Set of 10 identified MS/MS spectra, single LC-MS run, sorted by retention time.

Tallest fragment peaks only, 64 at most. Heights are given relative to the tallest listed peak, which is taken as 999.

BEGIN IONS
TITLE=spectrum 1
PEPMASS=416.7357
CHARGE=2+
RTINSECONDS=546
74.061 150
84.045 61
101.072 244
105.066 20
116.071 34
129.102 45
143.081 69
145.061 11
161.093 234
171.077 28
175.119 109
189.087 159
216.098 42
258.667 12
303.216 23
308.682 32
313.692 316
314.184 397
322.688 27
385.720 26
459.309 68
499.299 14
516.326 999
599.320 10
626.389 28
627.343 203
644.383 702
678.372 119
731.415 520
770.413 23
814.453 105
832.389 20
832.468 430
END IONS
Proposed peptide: TSQGGVKR (highly likely, 95%)
Share of listed intensity explained: 79%; Backbone bonds with an ion: 6 of 7; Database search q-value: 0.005; Neutral mass: 831.457 Da; Order not fixed by the main ion series: G5-V6
Fragment assignments: a1 = 74.061, imm(Q-NH3) = 84.045, imm(Q) = 101.072, a2 = 161.093, b2-H2O = 171.077, y1 = 175.119, b2 = 189.087, internal SQ = 216.098, y5++ = 258.667, y2 = 303.216, y6-NH3++ = 314.184, y4 = 459.309, y5-NH3 = 499.299, y5 = 516.326, y6 = 644.383, y7 = 731.415, parent = 832.468

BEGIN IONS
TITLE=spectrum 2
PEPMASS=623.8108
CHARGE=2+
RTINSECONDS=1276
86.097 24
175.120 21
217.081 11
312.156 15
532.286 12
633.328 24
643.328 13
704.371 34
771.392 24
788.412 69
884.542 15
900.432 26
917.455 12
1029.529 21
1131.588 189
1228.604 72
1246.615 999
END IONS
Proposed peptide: DTIEGAGASGGRR (almost certain, 99%)
Share of listed intensity explained: 89%; Backbone bonds with an ion: 5 of 12; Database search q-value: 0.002; Neutral mass: 1245.607 Da; Order not fixed by the main ion series: G5-R12
Fragment assignments: imm(L/I) = 86.097, y1 = 175.120, b2 = 217.081, b3-H2O = 312.156, y7-NH3 = 643.328, y9-NH3 = 771.392, y9 = 788.412, y10-NH3 = 900.432, y10 = 917.455, y12 = 1131.588, parent = 1246.615

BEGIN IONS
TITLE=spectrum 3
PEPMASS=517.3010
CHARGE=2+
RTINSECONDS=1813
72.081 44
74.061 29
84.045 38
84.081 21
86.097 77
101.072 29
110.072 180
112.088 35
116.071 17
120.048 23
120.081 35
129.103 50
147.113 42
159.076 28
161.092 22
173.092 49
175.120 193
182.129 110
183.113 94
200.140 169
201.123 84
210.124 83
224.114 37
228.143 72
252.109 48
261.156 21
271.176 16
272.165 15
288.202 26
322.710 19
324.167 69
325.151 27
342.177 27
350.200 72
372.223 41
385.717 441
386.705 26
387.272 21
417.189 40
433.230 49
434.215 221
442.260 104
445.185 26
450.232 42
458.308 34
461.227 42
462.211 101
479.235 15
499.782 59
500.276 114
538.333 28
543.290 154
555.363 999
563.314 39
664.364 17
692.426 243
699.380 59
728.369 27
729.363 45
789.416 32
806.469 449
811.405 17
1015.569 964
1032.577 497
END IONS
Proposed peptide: QVNHPAVLR (almost certain, 99%)
Share of listed intensity explained: 45%; Backbone bonds with an ion: 7 of 8; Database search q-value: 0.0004; Neutral mass: 1032.587 Da; Order not fixed by the main ion series: Q1-V2
Fragment assignments: imm(V) = 72.081, imm(Q-NH3) = 84.045, imm(L/I) = 86.097, a1 = 101.072, imm(H) = 110.072, imm(R-NH3) = 112.088, y1 = 175.120, a2 = 200.140, b2-H2O = 210.124, internal NH-CO = 224.114, internal NH = 252.109, y2-NH3 = 271.176, y2 = 288.202, b6++ = 324.167, b3-NH3 = 325.151, b3 = 342.177, y3 = 387.272, y4 = 458.308, b4-H2O = 461.227, b4-NH3 = 462.211, b4 = 479.235, y5-NH3 = 538.333, y5 = 555.363, y6 = 692.426, b7-NH3 = 729.363, y7 = 806.469

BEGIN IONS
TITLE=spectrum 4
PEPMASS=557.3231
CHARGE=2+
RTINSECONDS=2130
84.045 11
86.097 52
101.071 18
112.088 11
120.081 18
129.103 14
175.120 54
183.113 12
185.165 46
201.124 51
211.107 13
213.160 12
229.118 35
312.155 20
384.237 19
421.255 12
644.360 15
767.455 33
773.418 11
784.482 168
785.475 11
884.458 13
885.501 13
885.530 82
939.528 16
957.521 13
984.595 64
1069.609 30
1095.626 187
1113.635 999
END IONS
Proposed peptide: EVTPSAVVRR (highly likely, 90%)
Share of listed intensity explained: 76%; Backbone bonds with an ion: 4 of 9; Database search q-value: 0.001; Neutral mass: 1112.632 Da; Order not fixed by the main ion series: P4-R9
Fragment assignments: imm(E-H2O) = 84.045, imm(R-NH3) = 112.088, y1 = 175.120, a2 = 201.124, b2-H2O = 211.107, b2 = 229.118, b3-H2O = 312.155, y7-NH3 = 767.455, y7 = 784.482, y8 = 885.530, b9 = 939.528, y9 = 984.595, parent = 1113.635

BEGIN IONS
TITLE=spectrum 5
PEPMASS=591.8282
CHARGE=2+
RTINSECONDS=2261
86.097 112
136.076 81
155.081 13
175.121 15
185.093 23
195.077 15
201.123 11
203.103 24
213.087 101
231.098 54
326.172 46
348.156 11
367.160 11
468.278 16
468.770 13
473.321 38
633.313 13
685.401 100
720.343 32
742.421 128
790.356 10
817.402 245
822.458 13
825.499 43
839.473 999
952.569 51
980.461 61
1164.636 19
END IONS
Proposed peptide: ETIPGPDAKVR (almost certain, 99%)
Share of listed intensity explained: 74%; Backbone bonds with an ion: 6 of 10; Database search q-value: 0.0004; Neutral mass: 1181.642 Da; Order not fixed by the main ion series: E1-T2, P6-D7, A8-V10
Fragment assignments: imm(L/I) = 86.097, internal PG = 155.081, y1 = 175.121, a2 = 203.103, b2-H2O = 213.087, b2 = 231.098, b3-H2O = 326.172, internal PGPD = 367.160, y4 = 473.321, y6 = 685.401, y7 = 742.421, y8-NH3 = 822.458, y8 = 839.473, y9 = 952.569

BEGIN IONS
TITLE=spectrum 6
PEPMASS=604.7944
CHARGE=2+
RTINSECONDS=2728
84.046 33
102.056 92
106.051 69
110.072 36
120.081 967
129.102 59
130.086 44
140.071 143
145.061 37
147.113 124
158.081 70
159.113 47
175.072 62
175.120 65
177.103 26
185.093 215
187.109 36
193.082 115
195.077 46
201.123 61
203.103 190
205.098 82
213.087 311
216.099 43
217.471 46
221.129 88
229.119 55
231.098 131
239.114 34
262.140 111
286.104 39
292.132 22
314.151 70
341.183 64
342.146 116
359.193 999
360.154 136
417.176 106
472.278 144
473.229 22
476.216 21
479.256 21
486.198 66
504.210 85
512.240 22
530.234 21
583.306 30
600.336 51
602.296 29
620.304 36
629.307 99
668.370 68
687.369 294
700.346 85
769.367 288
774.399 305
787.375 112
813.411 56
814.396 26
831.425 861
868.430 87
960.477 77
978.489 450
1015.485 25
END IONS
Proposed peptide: ETFGSSQLPDK (almost certain, 99%)
Share of listed intensity explained: 72%; Backbone bonds with an ion: 9 of 10; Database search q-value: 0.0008; Neutral mass: 1207.574 Da; Order not fixed by the main ion series: E1-T2
Fragment assignments: imm(E-H2O) = 84.046, a1 = 102.056, imm(F) = 120.081, y1-H2O = 129.102, y1-NH3 = 130.086, internal GS = 145.061, y1 = 147.113, internal SS = 175.072, internal FG-CO = 177.103, a2 = 203.103, internal FG = 205.098, b2-H2O = 213.087, internal SQ = 216.099, b2 = 231.098, y2 = 262.140, internal FGS = 292.132, y3-H2O = 341.183, y3 = 359.193, b3-H2O = 360.154, b4-H2O = 417.176, y4 = 472.278, b5-H2O = 504.210, y5-NH3 = 583.306, y5 = 600.336, y6 = 687.369, y7 = 774.399, y8-H2O = 813.411, y8-NH3 = 814.396, y8 = 831.425, y9-H2O = 960.477, y9 = 978.489

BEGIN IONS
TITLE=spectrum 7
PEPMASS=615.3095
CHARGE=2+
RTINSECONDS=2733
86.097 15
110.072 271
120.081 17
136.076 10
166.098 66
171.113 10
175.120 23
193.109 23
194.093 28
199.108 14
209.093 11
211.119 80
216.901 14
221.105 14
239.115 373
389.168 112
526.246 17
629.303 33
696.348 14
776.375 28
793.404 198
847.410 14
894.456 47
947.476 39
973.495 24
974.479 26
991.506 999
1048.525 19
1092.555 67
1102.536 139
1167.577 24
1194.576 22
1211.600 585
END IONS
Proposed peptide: HTPTPGIYMGR (almost certain, 99%)
Share of listed intensity explained: 66%; Backbone bonds with an ion: 7 of 10; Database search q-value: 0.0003; Neutral mass: 1228.604 Da; Order not fixed by the main ion series: G6-I7, Y8-G10
Fragment assignments: imm(L/I) = 86.097, imm(H) = 110.072, imm(Y) = 136.076, internal GI = 171.113, y1 = 175.120, internal TP = 199.108, a2 = 211.119, b2-H2O = 221.105, b2 = 239.115, y4 = 526.246, y6 = 696.348, y7-NH3 = 776.375, y7 = 793.404, y8 = 894.456, y9-H2O = 973.495, y9-NH3 = 974.479, y9 = 991.506, y10 = 1092.555

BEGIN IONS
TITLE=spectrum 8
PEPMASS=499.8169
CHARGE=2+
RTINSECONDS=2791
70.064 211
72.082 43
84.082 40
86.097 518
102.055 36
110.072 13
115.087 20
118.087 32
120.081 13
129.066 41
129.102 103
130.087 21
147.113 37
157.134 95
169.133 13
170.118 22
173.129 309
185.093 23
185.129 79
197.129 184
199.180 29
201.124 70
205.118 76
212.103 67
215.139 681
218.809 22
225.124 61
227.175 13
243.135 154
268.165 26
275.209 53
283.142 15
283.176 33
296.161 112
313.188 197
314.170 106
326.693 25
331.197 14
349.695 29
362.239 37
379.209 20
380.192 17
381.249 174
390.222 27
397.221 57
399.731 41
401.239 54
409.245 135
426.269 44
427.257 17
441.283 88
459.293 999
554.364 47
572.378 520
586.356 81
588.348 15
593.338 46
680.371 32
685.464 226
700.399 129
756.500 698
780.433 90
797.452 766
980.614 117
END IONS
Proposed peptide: EIAIIPSKK (almost certain, 99%)
Share of listed intensity explained: 66%; Backbone bonds with an ion: 7 of 8; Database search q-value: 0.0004; Neutral mass: 997.619 Da; Order not fixed by the main ion series: E1-I2
Fragment assignments: imm(P) = 70.064, imm(K-NH3) = 84.082, imm(L/I) = 86.097, a1 = 102.055, y1-H2O = 129.102, y1-NH3 = 130.087, y1 = 147.113, internal IA-CO = 157.134, internal PS = 185.093, internal IA = 185.129, internal II-CO = 199.180, a2 = 215.139, b2-H2O = 225.124, internal II = 227.175, b2 = 243.135, y2 = 275.209, b3-H2O = 296.161, internal PSK = 313.188, b3 = 314.170, y3 = 362.239, b4-H2O = 409.245, internal IPSK = 426.269, b4 = 427.257, y4-H2O = 441.283, y4 = 459.293, y5-H2O = 554.364, y5 = 572.378, y6 = 685.464, y7 = 756.500

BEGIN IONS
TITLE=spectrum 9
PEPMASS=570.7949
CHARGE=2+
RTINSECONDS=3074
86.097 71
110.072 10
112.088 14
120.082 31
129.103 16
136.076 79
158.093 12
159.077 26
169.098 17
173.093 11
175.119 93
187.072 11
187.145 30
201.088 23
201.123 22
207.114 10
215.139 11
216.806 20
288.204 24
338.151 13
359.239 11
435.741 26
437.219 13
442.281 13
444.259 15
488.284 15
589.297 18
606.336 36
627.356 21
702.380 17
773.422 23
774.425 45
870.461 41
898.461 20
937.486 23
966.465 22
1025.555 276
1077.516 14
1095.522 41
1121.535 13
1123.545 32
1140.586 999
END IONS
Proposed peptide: DAYFREALR (almost certain, 99%)
Share of listed intensity explained: 78%; Backbone bonds with an ion: 6 of 8; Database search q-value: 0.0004; Neutral mass: 1139.575 Da; Order not fixed by the main ion series: Y3-R5
Fragment assignments: imm(L/I) = 86.097, imm(R-NH3) = 112.088, imm(F) = 120.082, imm(Y) = 136.076, y1-NH3 = 158.093, a2 = 159.077, y1 = 175.119, b2 = 187.072, y2 = 288.204, y3 = 359.239, y4 = 488.284, y5-NH3 = 627.356, y6-NH3 = 774.425, y7-NH3 = 937.486, b8 = 966.465, y8 = 1025.555, parent = 1140.586

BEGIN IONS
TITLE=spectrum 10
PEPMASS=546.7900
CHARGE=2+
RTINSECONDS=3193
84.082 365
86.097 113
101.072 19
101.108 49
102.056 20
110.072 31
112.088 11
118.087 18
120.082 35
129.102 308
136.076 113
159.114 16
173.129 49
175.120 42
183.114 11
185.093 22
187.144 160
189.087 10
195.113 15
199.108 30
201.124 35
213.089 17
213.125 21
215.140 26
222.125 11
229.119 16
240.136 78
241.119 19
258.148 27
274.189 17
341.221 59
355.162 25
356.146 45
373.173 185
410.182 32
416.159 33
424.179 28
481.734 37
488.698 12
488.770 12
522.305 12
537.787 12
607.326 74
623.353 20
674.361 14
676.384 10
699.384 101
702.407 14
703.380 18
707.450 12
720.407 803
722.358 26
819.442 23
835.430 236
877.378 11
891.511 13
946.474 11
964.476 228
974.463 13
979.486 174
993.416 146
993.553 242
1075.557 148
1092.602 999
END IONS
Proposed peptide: KEDPTSFRL (highly likely, 95%)
Share of listed intensity explained: 42%; Backbone bonds with an ion: 5 of 8; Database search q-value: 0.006; Neutral mass: 1091.565 Da; Order not fixed by the main ion series: S6-L9
Fragment assignments: imm(K-NH3) = 84.082, imm(L/I) = 86.097, a1 = 101.108, imm(E) = 102.056, imm(R-NH3) = 112.088, imm(F) = 120.082, b2-H2O = 240.136, b2-NH3 = 241.119, b2 = 258.148, b3-H2O = 355.162, b3-NH3 = 356.146, b3 = 373.173, y4 = 522.305, parent-H2O++ = 537.787, y5 = 623.353, y6-NH3 = 703.380, y6 = 720.407, y7 = 835.430, y8-H2O = 946.474, y8 = 964.476

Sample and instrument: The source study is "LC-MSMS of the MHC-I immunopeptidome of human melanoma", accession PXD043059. Source organism: Homo sapiens. Sample conditions: extract: MHC class I immunoprecipitated peptides. Protease treatment was omitted before the peptides were measured. The data come from orbitrap.